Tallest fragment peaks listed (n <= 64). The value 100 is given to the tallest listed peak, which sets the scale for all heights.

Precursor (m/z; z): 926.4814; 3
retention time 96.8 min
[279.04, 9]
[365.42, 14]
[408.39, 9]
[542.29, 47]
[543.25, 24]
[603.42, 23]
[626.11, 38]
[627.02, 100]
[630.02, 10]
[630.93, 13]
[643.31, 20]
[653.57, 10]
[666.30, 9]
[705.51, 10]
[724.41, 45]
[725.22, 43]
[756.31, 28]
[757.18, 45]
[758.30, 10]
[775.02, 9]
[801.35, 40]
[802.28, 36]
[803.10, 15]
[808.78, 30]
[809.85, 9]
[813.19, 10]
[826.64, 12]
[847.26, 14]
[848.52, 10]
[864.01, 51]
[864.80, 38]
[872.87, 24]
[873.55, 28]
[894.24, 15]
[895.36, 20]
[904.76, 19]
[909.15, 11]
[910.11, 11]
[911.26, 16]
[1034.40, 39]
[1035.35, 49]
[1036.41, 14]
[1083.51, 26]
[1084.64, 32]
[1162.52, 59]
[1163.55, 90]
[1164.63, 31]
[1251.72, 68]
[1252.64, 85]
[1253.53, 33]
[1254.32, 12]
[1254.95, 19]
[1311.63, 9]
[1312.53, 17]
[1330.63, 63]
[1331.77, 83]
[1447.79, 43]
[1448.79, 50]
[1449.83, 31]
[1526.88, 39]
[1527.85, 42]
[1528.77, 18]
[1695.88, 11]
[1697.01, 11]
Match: (tmt)-YYSIYDQPAPVPAPGQPTPPHPR
How sure: very likely, 90%
Runners-up: none
PTMs: a TMT 6/10/11-plex tag on the N-terminus; Calculated mass: 2776.4176 Da; Share of listed intensity explained: 36%; Bond coverage: 9 of 22; Source protein: NTF2-related export protein (PAPYR_9202, A0ABQ8UG37); Position in protein: 16-38
Fragment annotation:
[279.04, 9] "?"
[365.42, 14] "?"
[408.39, 9] "?"
[542.29, 47] "y10^2+"
[543.25, 24] "?"
[603.42, 23] "y5"
[626.11, 38] "y12^2+"
[627.02, 100] "?"
[630.02, 10] "?"
[630.93, 13] "?"
[643.31, 20] "b3"
[653.57, 10] "?"
[666.30, 9] "?"
[705.51, 10] "?"
[724.41, 45] "y14^2+"
[725.22, 43] "?"
[756.31, 28] "b4"
[757.18, 45] "?"
[758.30, 10] "?"
[775.02, 9] "?"
[801.35, 40] "y7"
[802.28, 36] "?"
[803.10, 15] "?"
[808.78, 30] "y16^2+"
[809.85, 9] "?"
[813.19, 10] "?"
[826.64, 12] "?"
[847.26, 14] "?"
[848.52, 10] "?"
[864.01, 51] "?"
[864.80, 38] "?"
[872.87, 24] "y17^2+"
[873.55, 28] "?"
[894.24, 15] "?"
[895.36, 20] "?"
[904.76, 19] "?"
[909.15, 11] "?"
[910.11, 11] "?"
[911.26, 16] "?"
[1034.40, 39] "b6"
[1035.35, 49] "?"
[1036.41, 14] "?"
[1083.51, 26] "y10"
[1084.64, 32] "?"
[1162.52, 59] "b7"
[1163.55, 90] "?"
[1164.63, 31] "?"
[1251.72, 68] "y12"
[1252.64, 85] "?"
[1253.53, 33] "?"
[1254.32, 12] "?"
[1254.95, 19] "?"
[1311.63, 9] "?"
[1312.53, 17] "b9-H2O"
[1330.63, 63] "b9"
[1331.77, 83] "?"
[1447.79, 43] "y14"
[1448.79, 50] "?"
[1449.83, 31] "?"
[1526.88, 39] "b11"
[1527.85, 42] "b11 M+1"
[1528.77, 18] "?"
[1695.88, 11] "?"
[1697.01, 11] "?"

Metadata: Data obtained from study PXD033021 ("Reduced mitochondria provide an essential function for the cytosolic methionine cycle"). Sample source (organism): Paratrimastix pyriformis. Conditions of this sample: material: cells; tmt channels: differential centrifugation subcellular fractions (LOPIT). The digest was prepared with trypsin. Spectra from Orbitrap Fusion, fragmentation method CID. The fragment scans are low resolution (about ±0.5 m/z).